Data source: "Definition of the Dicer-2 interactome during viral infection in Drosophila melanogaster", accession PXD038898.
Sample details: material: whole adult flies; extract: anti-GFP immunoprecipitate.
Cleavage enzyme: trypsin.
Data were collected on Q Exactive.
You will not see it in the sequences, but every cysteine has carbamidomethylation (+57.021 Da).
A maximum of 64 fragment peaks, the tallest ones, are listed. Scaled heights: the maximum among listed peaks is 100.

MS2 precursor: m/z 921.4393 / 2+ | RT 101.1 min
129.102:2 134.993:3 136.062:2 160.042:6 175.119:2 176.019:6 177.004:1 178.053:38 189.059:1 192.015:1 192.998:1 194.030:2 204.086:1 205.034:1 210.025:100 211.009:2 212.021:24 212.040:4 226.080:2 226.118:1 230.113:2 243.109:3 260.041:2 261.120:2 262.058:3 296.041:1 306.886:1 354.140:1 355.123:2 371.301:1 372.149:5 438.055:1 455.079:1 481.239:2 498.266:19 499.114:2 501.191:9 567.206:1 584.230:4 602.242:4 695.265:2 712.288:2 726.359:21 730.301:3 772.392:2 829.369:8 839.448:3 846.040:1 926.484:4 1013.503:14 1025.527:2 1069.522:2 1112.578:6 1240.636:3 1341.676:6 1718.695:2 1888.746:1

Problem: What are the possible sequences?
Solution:
  [Acetyl]-SNQETQVSSLPMPPER (high)

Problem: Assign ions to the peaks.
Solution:
- 175.119: y1 +R
- 498.266: y4 +PPE
- 726.359: y6 +PM
- 839.448: y7 +L
- 926.484: y8 +S
- 1013.503: y9 +S
- 1112.578: y10 +V
- 1240.636: y11 +Q
- 1341.676: y12 +T
- 372.149: b3 +[Acetyl]-SNQ
- 501.191: b4 +E
- 602.242: b5 +T
- 730.301: b6 +Q
- 829.369: b7 +V
- 481.239: y4-NH3
- 226.080: b2-H2O
- 354.140: b3-H2O
- 355.123: b3-NH3
- 584.230: b5-H2O
- 712.288: b6-H2O

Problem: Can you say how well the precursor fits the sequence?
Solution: We calculate m/z 921.4385, so the error is +0.8 ppm.

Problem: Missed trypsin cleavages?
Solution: Zero missed sites.